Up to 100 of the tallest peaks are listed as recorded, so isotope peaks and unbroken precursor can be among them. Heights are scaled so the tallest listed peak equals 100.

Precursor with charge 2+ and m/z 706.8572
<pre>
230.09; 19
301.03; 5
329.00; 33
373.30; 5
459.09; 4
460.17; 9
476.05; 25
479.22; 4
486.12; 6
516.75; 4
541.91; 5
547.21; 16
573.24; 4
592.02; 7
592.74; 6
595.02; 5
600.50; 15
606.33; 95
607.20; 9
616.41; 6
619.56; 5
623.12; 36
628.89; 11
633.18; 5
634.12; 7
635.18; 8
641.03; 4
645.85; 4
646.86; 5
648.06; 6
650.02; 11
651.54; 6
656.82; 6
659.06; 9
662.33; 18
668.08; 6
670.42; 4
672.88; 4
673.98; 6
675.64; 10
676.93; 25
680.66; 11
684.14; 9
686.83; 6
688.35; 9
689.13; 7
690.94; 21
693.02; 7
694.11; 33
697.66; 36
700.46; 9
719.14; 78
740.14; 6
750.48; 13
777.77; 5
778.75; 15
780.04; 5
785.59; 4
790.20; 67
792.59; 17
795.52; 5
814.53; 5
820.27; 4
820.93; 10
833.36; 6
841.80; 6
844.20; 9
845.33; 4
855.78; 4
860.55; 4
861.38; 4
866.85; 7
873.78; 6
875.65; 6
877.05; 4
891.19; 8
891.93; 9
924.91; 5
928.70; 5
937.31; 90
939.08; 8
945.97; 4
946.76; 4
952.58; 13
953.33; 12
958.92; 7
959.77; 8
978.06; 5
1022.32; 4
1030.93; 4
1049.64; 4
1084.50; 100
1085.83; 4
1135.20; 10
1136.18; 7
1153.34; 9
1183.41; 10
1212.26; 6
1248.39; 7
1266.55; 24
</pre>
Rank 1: DNVFFAGDSSIIK [0.99]
PTMs: none
Chemical formula: C64H97N15O21
Error: +1.1 ppm
Explained intensity: 49%
Bond coverage: 11 of 12
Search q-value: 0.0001
Observed mass: 1411.700 Da
Order not fixed by the main ion series: D1-N2
Interpreted peaks: 230.09 b2, 301.03 a3, 329.00 b3, 373.30 y3, 459.09 b4-NH3, 460.17 y4, 476.05 b4, 547.21 y5, 623.12 b5, 662.33 y6, 694.11 b6, 697.66 precursor-H2O(2+), 719.14 y7, 790.20 y8, 937.31 y9, 1022.32 b10-H2O, 1084.50 y10, 1153.34 b11, 1183.41 y11, 1248.39 b12-H2O, 1266.55 b12

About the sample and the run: The digestion used trypsin. The measurements used Orbitrap Fusion Lumos as the mass spectrometer and CID for fragmentation. MS2 resolution: low (0.5 m/z tolerance).